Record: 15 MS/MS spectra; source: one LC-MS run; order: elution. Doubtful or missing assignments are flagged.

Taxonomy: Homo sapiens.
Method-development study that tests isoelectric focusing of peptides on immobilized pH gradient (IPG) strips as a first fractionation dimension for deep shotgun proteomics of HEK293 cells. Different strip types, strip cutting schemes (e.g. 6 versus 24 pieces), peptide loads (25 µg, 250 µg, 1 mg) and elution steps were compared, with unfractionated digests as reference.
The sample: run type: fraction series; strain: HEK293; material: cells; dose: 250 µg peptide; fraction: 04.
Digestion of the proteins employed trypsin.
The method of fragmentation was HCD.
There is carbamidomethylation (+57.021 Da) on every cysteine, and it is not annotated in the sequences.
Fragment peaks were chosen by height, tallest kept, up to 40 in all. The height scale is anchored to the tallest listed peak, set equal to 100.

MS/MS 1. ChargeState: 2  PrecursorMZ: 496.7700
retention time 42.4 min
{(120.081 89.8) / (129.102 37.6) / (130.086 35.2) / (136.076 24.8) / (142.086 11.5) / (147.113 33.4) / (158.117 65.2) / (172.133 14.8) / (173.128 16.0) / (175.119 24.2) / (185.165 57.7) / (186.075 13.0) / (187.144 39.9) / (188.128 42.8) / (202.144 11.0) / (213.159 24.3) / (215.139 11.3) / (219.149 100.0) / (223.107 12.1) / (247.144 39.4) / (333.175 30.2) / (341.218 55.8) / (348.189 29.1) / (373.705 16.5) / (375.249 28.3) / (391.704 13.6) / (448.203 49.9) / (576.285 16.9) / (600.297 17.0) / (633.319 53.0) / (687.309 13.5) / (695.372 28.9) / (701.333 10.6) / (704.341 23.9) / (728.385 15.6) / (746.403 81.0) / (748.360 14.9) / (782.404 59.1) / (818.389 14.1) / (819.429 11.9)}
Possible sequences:
#1 FVIGKN[+0.9840]GEK (confident, 99%)
Explained intensity: 52%; Backbone bonds with an ion: 5 of 8
Explained peaks:
mz,ion
147.113,y1 +K
333.175,y3 +GE
448.203,y4 +N[+0.9840]
633.319,y6 +GK
746.403,y7 +I
373.705,y7^2
247.144,b2 +FV
129.102,y1-H2O
130.086,y1-NH3
728.385,y7-H2O
219.149,a2
185.165,int. VI-CO
213.159,int. VI
120.081,imm(F)

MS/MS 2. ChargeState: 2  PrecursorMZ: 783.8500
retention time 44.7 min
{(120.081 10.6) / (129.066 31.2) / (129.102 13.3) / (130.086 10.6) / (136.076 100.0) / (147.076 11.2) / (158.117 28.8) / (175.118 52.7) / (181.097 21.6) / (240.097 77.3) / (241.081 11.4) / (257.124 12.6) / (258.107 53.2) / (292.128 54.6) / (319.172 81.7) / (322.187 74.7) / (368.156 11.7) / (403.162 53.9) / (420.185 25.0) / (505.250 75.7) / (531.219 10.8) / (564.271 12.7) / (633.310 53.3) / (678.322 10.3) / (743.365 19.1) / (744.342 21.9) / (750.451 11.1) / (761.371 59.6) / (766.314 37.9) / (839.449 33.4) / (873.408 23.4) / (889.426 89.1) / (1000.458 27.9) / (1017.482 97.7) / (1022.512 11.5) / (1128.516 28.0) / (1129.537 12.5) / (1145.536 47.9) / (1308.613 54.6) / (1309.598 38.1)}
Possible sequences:
#1 EQYQQQQQWGSR isolated at M+1 (fairly confident, 90%)
Explained intensity: 73%; Backbone bonds with an ion: 9 of 11
Explained peaks:
mz,ion
175.118,y1 +R
319.172,y3 +GS
505.250,y4 +W
633.310,y5 +Q
761.371,y6 +Q
889.426,y7 +Q
1017.482,y8 +Q
1145.536,y9 +Q
1308.613,y10 +Y
258.107,b2 +EQ
744.342,y6-NH3
1000.458,y8-NH3
1128.516,y9-NH3
564.271,y9-H2O^2
240.097,b2-H2O
241.081,b2-NH3
403.162,b3-H2O
531.219,b4-H2O
257.124,int. QQ
292.128,int. QY
420.185,int. QYQ
136.076,imm(Y)

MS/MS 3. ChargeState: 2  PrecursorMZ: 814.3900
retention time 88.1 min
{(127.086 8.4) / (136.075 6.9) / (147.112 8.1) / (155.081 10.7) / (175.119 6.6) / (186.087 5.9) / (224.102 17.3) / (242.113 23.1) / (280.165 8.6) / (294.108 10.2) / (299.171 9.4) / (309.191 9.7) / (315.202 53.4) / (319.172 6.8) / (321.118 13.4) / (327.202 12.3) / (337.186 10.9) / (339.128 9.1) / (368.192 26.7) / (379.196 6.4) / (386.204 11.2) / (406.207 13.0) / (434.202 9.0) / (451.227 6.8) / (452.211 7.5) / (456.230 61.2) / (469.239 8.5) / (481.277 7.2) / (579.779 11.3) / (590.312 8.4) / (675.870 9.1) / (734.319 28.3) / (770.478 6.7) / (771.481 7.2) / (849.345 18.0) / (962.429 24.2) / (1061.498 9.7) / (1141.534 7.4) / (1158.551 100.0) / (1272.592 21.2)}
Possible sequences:
#1 GPSLNPVLDYDHGSR isolated at M+1 (fairly confident, 90%)
Explained intensity: 62%; Backbone bonds with an ion: 11 of 14
Explained peaks:
mz,ion
175.119,y1 +R
319.172,y3 +GS
456.230,y4 +H
734.319,y6 +YD
849.345,y7 +D
962.429,y8 +L
1061.498,y9 +V
1158.551,y10 +P
579.779,y10^2
1272.592,y11 +N
155.081,b2 +GP
242.113,b3 +S
469.239,b5 +LN
1141.534,y10-NH3
224.102,b3-H2O
337.186,b4-H2O
451.227,b5-H2O
452.211,b5-NH3
127.086,a2
136.075,imm(Y)

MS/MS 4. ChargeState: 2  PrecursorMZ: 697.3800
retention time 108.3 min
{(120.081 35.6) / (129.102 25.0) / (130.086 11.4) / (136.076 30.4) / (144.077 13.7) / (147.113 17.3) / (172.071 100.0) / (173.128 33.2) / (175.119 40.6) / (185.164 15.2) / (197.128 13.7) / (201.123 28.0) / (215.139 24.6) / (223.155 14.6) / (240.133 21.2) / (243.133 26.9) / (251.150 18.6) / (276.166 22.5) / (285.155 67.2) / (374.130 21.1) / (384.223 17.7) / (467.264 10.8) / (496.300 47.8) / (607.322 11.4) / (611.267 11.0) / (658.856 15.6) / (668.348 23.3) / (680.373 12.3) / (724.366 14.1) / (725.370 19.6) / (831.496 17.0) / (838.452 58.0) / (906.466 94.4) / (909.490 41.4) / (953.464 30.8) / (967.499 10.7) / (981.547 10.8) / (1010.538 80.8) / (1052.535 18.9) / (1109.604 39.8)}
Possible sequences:
#1 [+43.0058]-QIVTAGLGDHLAR (confident, 99%)
Explained intensity: 54%; Backbone bonds with an ion: 8 of 12
Explained peaks:
mz,ion
175.119,y1 +R
496.300,y4 +HLA
668.348,y6 +GD
838.452,y8 +GL
909.490,y9 +A
1010.538,y10 +T
1109.604,y11 +V
172.071,b1 +[+43.0058]-Q
285.155,b2 +I
384.223,b3 +V
467.264,b4-H2O
144.077,a1
173.128,int. VT-CO
201.123,int. VT
223.155,int. HL-CO
251.150,int. HL

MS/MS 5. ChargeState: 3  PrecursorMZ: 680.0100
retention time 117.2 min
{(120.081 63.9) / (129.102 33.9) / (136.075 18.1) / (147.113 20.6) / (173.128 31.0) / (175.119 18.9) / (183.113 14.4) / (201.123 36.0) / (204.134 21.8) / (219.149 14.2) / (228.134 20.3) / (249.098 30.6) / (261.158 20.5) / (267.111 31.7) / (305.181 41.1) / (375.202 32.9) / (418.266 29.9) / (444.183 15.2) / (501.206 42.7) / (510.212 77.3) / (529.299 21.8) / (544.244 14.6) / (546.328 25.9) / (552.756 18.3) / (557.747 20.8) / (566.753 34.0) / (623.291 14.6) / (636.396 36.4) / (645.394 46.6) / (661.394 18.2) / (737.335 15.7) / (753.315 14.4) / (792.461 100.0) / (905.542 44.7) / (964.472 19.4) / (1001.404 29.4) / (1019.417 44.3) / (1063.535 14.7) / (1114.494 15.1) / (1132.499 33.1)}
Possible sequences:
#1 EHLGHESDNLLFVQITGK isolated at M+1 (fairly confident, 90%)
Explained intensity: 79%; Backbone bonds with an ion: 10 of 17
Explained peaks:
mz,ion
147.113,y1 +K
204.134,y2 +G
305.181,y3 +T
418.266,y4 +I
546.328,y5 +Q
645.394,y6 +V
792.461,y7 +F
905.542,y8 +L
267.111,b2 +EH
1019.417,b9
510.212,b9^2
1132.499,b10 +L
566.753,b10^2
623.291,b11^2 +L
129.102,y1-H2O
201.123,y4-NH3^2
529.299,y5-NH3
249.098,b2-H2O
444.183,b8-H2O^2
1001.404,b9-H2O
501.206,b9-H2O^2
1114.494,b10-H2O
557.747,b10-H2O^2
228.134,int. NL
261.158,int. LF
375.202,int. FVQ
120.081,imm(F)

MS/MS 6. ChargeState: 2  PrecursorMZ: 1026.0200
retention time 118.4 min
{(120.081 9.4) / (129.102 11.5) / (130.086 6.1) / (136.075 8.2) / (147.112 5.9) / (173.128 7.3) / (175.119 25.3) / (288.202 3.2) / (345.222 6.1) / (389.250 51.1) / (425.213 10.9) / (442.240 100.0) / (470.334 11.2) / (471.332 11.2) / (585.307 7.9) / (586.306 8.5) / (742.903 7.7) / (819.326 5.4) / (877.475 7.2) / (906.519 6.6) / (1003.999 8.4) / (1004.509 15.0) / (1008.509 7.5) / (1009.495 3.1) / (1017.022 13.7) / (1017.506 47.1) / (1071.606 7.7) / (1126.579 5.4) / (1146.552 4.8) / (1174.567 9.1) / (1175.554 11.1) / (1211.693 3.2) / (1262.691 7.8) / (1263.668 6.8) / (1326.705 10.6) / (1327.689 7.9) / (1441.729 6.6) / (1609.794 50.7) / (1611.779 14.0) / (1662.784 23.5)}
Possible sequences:
#1 RVADGGGAGGTFQPYLDTLR (fairly confident, 90%)
Explained intensity: 60%; Backbone bonds with an ion: 5 of 19
Explained peaks:
mz,ion
175.119,y1 +R
288.202,y2 +L
389.250,y3 +T
877.475,y7
1609.794,y16
442.240,b4
1174.567,b13
1662.784,b17
425.213,b4-NH3
1017.506,prec-NH3^2
120.081,imm(F)
136.075,imm(Y)

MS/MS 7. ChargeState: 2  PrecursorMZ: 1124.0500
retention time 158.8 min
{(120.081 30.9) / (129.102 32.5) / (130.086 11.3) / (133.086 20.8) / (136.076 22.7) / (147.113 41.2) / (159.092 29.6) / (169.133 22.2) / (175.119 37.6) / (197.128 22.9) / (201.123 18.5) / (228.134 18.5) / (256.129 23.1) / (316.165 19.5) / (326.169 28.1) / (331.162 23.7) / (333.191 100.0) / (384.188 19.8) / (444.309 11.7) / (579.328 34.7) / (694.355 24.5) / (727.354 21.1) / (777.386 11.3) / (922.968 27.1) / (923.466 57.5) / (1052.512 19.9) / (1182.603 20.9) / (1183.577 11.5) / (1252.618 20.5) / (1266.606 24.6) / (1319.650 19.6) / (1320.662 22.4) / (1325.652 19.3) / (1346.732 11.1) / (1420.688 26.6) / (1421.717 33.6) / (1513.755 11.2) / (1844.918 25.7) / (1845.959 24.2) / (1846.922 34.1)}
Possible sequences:
#1 SSVGAPVEVTHNFQVDFVWK isolated at M+1 (fairly confident, 85%)
Explained intensity: 72%; Backbone bonds with an ion: 11 of 19
Explained peaks:
mz,ion
147.113,y1 +K
333.191,y2 +W
579.328,y4 +FV
694.355,y5 +D
1182.603,y9
1319.650,y10 +H
1420.688,y11 +T
1844.918,y15
922.968,y15^2
331.162,b4
727.354,b8
1325.652,b13
129.102,y1-H2O
130.086,y1-NH3
316.165,y2-NH3
256.129,b3-H2O
384.188,b5-H2O
169.133,int. PV-CO
197.128,int. PV
201.123,int. VT
228.134,int. QV
326.169,int. PVE
120.081,imm(F)
159.092,imm(W)
923.466,y15^2 iso1
1320.662,y10 iso1

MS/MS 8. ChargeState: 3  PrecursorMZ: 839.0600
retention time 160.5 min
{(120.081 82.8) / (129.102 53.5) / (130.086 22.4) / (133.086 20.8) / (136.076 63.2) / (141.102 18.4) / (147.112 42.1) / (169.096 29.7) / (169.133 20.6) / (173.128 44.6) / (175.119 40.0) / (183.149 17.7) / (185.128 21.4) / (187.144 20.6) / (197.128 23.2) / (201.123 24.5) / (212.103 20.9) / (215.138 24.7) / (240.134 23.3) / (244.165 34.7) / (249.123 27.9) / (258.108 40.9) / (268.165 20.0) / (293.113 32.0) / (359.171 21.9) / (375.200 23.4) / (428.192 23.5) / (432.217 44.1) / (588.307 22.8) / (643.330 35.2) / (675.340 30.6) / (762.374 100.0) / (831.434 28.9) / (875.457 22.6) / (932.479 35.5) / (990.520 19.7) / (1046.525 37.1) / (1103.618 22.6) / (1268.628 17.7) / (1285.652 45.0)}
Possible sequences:
#1 ESGFSYPN[+0.9840]FSLPAANGLSSGVGGGGGK (fairly confident, 85%)
#2 ESGFSYPNFSLPAANGLSSGVGGGGGK isolated at M+1 (doubtful, 5%)
Explained intensity: 63%; Backbone bonds with an ion: 10 of 26
Explained peaks, taking the likeliest candidate:
mz,ion
147.112,y1 +K
375.200,y5
432.217,y6 +G
588.307,y8 +GV
675.340,y9 +S
762.374,y10 +S
875.457,y11 +L
932.479,y12 +G
1046.525,y13 +N
1285.652,y16 +PAA
643.330,y16^2
129.102,y1-H2O
130.086,y1-NH3
1268.628,y16-NH3
141.102,int. PA-CO
169.096,int. PA
173.128,int. SL-CO
201.123,int. SL
240.134,int. PAA
120.081,imm(F)
136.076,imm(Y)

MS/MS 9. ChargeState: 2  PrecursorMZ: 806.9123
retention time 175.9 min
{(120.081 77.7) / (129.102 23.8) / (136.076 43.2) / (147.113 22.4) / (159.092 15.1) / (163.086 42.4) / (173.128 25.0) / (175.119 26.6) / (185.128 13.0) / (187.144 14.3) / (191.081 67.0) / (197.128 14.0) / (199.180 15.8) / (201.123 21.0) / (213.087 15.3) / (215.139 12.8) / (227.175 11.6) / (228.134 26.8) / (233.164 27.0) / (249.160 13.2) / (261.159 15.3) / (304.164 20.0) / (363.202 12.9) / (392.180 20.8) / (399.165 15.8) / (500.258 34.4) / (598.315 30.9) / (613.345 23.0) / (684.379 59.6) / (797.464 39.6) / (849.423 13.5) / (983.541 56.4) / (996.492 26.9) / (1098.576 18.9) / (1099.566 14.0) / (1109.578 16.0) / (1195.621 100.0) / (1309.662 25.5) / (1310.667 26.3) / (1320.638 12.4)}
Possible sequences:
#1 [+43.0058]-FINPDWIALHTSR (confident, 99%)
Explained intensity: 67%; Backbone bonds with an ion: 11 of 12
Explained peaks:
mz,ion
175.119,y1 +R
363.202,y3 +TS
500.258,y4 +H
613.345,y5 +L
684.379,y6 +A
797.464,y7 +I
983.541,y8 +W
1098.576,y9 +D
1195.621,y10 +P
598.315,y10^2
1309.662,y11 +N
191.081,b1 +[+43.0058]-F
304.164,b2 +I
163.086,a1
185.128,int. IA
213.087,int. PD
228.134,int. IN
399.165,int. PDW
120.081,imm(F)
159.092,imm(W)
1310.667,y11 iso1

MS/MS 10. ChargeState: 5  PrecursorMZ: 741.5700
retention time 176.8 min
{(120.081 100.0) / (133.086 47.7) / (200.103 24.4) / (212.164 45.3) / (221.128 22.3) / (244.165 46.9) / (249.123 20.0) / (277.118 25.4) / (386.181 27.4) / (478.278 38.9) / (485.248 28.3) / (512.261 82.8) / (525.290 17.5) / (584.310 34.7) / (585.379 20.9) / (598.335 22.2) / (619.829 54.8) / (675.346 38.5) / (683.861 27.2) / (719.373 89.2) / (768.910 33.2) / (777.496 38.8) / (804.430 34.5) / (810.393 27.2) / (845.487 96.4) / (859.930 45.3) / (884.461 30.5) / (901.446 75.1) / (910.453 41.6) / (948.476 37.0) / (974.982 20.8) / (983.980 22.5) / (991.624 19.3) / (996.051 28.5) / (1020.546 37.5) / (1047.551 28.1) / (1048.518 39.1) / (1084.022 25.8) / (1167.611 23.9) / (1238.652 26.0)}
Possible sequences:
#1 FTHVLTAGGIGPTHDDVTFEAVAQAFGDELKPHPK isolated at M+1 (fairly confident, 90%)
Explained intensity: 68%; Backbone bonds with an ion: 18 of 34
Explained peaks:
mz,ion
244.165,y2 +PK
478.278,y4 +PH
1020.546,y9
1167.611,y10 +F
584.310,y10^2
1238.652,y11 +A
619.829,y11^2
683.861,y12^2 +Q
719.373,y13^2 +A
768.910,y14^2 +V
804.430,y15^2 +A
249.123,b2 +FT
386.181,b3 +H
485.248,b4 +V
598.335,b5 +L
884.461,b9
810.393,b16^2
859.930,b17^2 +V
910.453,b18^2 +T
983.980,b19^2 +F
1084.022,b21^2 +EA
675.346,y12-NH3^2
901.446,b18-H2O^2
974.982,b19-H2O^2
221.128,a2
200.103,int. AQ
277.118,int. FE
120.081,imm(F)

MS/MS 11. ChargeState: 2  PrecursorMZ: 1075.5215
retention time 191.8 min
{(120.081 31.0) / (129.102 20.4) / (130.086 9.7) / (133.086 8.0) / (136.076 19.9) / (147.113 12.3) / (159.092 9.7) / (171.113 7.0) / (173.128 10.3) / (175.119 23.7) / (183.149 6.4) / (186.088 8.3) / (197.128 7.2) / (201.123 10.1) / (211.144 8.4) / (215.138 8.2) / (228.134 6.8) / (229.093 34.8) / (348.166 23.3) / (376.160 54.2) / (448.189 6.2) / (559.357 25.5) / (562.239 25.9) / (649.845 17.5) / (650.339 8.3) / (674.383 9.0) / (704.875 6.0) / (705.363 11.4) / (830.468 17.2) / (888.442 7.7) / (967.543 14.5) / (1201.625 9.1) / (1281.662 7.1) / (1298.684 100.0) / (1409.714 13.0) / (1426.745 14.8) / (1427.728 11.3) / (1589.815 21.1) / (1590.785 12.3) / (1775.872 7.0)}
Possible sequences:
#1 [+42.0106]-ANFWYQPSFHGVDLSALR (confident, 99%)
Explained intensity: 58%; Backbone bonds with an ion: 10 of 17
Explained peaks:
mz,ion
175.119,y1 +R
559.357,y5
674.383,y6 +D
830.468,y8 +GV
967.543,y9 +H
1201.625,y11 +SF
1298.684,y12 +P
649.845,y12^2
1426.745,y13 +Q
1589.815,y14 +Y
1775.872,y15 +W
888.442,y15^2
1281.662,y12-NH3
1409.714,y13-NH3
704.875,y13-H2O^2
705.363,y13-NH3^2
173.128,int. LS-CO
201.123,int. LS
120.081,imm(F)
136.076,imm(Y)
159.092,imm(W)

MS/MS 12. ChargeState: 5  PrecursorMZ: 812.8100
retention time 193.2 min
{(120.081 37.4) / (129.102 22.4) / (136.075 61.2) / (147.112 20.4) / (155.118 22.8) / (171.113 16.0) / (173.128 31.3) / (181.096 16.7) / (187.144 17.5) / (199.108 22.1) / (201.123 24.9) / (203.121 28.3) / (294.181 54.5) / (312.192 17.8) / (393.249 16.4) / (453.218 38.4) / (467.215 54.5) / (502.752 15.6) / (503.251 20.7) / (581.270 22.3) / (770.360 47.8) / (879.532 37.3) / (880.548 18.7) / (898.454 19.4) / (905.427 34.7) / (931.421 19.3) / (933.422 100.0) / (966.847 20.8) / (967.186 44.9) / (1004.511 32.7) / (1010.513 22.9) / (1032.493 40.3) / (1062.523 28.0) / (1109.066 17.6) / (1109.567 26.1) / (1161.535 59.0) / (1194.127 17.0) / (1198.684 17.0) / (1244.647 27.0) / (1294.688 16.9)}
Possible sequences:
#1 VMDRPGNYVEPTIVTGLGHDASIAHTETFAPILYVFK isolated at M+1 (fairly confident, 90%)
Explained intensity: 77%; Backbone bonds with an ion: 12 of 36
Explained peaks:
mz,ion
147.112,y1 +K
294.181,y2 +F
393.249,y3 +V
879.532,y7
1198.684,y10 +TFA
1109.066,y20^2
1194.127,y22^2 +GL
1244.647,y23^2 +T
966.847,y27^3
770.360,b7
933.422,b8 +Y
467.215,b8^2
1032.493,b9 +V
1161.535,b10 +E
581.270,b10^2
129.102,y1-H2O
203.121,a2
905.427,a8
171.113,int. GL
173.128,int. VT-CO
181.096,int. PT-H2O
199.108,int. PT
201.123,int. VT
312.192,int. PTI
120.081,imm(F)
136.075,imm(Y)
967.186,y27^3 iso1
1109.567,y20^2 iso1

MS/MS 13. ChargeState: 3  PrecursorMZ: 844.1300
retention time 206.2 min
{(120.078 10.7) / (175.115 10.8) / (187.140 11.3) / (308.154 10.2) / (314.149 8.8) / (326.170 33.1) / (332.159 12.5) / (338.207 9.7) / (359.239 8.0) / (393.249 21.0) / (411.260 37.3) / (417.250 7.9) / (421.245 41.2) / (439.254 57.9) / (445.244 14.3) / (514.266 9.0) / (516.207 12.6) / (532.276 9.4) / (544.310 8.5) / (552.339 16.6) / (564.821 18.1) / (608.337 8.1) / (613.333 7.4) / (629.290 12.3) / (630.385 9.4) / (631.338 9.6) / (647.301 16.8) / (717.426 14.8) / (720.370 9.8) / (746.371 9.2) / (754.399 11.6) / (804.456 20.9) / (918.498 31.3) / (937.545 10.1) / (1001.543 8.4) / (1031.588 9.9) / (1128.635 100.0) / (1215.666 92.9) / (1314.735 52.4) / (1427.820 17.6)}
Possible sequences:
#1 Q[+0.9840]ITIIDSPSFIVSPLNSSSALALR (tentative, 45%)
#2 QITIIDSPSFIVSPLNSSSALALR isolated at M+1 (tentative, 45%)
Explained peaks, taking the likeliest candidate:
mz,ion
359.239,y3 +ALR
717.426,y7
804.456,y8 +S
918.498,y9 +N
1031.588,y10 +L
1128.635,y11 +P
564.821,y11^2
1215.666,y12 +S
608.337,y12^2
1314.735,y13 +V
1427.820,y14 +I
326.170,b3-H2O
439.254,b4-H2O
552.339,b5-H2O
754.399,b7-H2O
314.149,int. PSF-H2O
332.159,int. PSF
445.244,int. PSFI
544.310,int. PSFIV

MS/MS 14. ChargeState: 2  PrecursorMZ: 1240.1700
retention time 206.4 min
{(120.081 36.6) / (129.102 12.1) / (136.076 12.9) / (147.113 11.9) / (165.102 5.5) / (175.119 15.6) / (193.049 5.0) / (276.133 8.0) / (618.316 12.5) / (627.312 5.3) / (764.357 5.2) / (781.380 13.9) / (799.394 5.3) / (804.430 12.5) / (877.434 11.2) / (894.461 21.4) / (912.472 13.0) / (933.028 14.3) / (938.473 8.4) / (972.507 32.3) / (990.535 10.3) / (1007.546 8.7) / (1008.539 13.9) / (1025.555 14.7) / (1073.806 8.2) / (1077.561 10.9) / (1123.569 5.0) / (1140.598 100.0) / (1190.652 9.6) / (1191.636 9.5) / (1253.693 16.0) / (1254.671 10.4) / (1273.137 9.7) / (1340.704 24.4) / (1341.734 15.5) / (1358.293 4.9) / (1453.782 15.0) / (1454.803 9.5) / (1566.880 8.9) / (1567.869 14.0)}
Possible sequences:
#1 NAAQELATLLLSLPAPASVQQQSK isolated at M+1 (fairly confident, 90%)
Explained intensity: 60%; Backbone bonds with an ion: 11 of 23
Explained peaks:
mz,ion
147.113,y1 +K
618.316,y5
804.430,y7 +SV
972.507,y9 +PA
1140.598,y11 +PA
1253.693,y12 +L
1340.704,y13 +S
1453.782,y14 +L
1566.880,y15 +L
627.312,b6
799.394,b8 +AT
912.472,b9 +L
1025.555,b10 +L
129.102,y1-H2O
1123.569,y11-NH3
781.380,b8-H2O
894.461,b9-H2O
1007.546,b10-H2O
1008.539,b10-NH3

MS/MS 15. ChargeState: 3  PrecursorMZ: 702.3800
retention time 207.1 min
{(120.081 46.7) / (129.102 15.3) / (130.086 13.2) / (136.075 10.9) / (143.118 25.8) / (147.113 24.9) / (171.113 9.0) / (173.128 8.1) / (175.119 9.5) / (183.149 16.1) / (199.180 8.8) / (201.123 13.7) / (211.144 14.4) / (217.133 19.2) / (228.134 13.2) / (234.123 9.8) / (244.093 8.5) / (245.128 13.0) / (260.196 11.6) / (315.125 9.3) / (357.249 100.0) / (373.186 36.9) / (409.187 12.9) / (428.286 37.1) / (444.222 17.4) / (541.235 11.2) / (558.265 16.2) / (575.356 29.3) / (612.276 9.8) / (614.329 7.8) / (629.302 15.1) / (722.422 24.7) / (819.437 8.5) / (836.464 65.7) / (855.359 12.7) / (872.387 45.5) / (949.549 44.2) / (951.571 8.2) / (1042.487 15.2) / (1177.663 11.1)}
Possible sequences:
#1 GLPFQANAQDIINFFAPLK isolated at M+1 (fairly confident, 90%)
Explained intensity: 81%; Backbone bonds with an ion: 12 of 18
Explained peaks:
mz,ion
147.113,y1 +K
260.196,y2 +L
357.249,y3 +P
428.286,y4 +A
575.356,y5 +F
722.422,y6 +F
836.464,y7 +N
949.549,y8 +I
1177.663,y10 +DI
171.113,b2 +GL
614.329,b6
1042.487,b10
129.102,y1-H2O
130.086,y1-NH3
819.437,y7-NH3
143.118,a2
183.149,int. LP-CO
211.144,int. LP
217.133,int. PF-CO
228.134,int. IN
244.093,int. QD
245.128,int. PF
373.186,int. PFQ
409.187,int. NFF
444.222,int. PFQA
558.265,int. PFQAN
629.302,int. PFQANA
120.081,imm(F)